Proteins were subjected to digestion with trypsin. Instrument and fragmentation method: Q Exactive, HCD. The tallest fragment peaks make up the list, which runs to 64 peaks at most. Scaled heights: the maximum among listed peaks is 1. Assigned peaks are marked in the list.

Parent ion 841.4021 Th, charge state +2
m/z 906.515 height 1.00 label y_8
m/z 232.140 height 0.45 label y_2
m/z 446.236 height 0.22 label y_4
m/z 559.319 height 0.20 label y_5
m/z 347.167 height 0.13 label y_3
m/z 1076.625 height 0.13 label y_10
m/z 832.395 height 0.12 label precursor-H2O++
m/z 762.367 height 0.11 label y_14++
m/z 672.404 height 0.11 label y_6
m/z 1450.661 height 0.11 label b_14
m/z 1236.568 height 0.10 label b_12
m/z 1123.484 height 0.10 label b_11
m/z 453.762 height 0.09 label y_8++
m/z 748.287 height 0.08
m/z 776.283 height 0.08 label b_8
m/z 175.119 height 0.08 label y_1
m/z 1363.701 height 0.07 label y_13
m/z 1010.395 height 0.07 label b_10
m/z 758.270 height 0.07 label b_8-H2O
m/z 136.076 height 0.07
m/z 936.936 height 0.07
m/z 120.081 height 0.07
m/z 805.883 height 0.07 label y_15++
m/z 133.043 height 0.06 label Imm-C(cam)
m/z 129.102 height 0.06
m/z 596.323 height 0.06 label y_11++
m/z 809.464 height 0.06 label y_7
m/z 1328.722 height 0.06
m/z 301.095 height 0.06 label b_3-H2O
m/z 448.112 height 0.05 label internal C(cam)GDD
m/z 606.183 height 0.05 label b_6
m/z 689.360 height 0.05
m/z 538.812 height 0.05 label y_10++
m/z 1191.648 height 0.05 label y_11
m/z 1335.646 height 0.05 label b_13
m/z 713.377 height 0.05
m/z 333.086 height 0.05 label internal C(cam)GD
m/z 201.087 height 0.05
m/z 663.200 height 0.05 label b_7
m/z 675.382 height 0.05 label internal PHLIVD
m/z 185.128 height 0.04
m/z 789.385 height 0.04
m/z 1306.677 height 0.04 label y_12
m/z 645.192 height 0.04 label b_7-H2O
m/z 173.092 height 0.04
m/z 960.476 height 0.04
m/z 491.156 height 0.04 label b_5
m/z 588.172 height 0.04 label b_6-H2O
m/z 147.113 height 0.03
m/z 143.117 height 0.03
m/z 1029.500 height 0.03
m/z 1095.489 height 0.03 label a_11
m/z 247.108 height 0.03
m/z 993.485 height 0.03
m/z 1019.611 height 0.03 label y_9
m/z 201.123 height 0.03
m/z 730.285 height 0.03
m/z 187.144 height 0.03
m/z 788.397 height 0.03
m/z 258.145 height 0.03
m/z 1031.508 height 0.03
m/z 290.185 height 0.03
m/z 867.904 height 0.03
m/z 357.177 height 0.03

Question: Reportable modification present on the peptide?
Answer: Yes, list carbamidomethylation on C3.

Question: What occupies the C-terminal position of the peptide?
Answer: R = arginine.

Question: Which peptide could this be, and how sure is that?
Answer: ASC(cam)GDDGLPHLIVDGR - secure, 99%

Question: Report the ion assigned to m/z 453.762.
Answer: m/z 453.762 is due to y_8++, that is, the last 8 residues (PHLIVDGR), charge 2+.

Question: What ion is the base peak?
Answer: Assignment for m/z 906.515: y_8, i.e. the last 8 residues (PHLIVDGR), charge 1+.

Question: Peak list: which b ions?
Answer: b5, b6, b7, b8, b10, b11, b12, b13 and b14.

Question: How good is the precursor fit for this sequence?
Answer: Theoretical m/z 841.4018; mass error +0.4 ppm.